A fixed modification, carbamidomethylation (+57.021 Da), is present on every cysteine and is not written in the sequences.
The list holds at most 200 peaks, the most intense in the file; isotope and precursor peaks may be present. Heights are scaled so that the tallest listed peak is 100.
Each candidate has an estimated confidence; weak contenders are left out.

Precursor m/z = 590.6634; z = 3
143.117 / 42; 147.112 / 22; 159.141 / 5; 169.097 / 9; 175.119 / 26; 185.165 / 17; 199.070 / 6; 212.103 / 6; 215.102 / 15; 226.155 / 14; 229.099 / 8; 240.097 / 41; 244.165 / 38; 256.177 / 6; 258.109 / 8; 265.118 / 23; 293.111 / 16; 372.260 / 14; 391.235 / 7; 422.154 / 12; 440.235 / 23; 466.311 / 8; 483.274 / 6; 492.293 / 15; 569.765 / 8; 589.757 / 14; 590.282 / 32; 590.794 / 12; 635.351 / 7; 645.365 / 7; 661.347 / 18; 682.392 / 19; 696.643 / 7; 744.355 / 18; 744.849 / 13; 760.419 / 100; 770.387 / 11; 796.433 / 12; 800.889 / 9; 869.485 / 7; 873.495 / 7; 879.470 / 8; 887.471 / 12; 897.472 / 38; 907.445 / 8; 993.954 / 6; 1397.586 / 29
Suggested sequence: RVPITDNTIVEQSLGK
Probability correct: 99%
Alternative assignments: none
Monoisotopic mass: 1768.9683 Da
Mass error: +0.0 ppm
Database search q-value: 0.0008
From protein: Large ribosomal subunit protein uL30 (rpl-7, O01802)
Observed mass: 1768.968 Da
Peptide ends: one end was not made by the enzyme
Order not fixed by the main ion series: R1-V2, P3-I4, T5-D6, E11-G15
Ion assignments: 147.112 y1 | 661.347 y6 | 760.419 y7 | 873.495 y8 | 256.177 b2 | 466.311 b4 | 682.392 b6 | 796.433 b7 | 897.472 b8 | 879.470 b8-H2O | 440.235 b8-H2O++ | 869.485 a8

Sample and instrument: Source organism: Caenorhabditis elegans. Experimental condition: material: whole worm lysate, RNA bait pulldown; time: gravid adult; medium: NGM plates with E. coli HB101. Protease for the digest: trypsin. For these measurements the instrument was Q Exactive. The peak lists were processed by MaxQuant, which moves fragments of known charge to their 1+ m/z.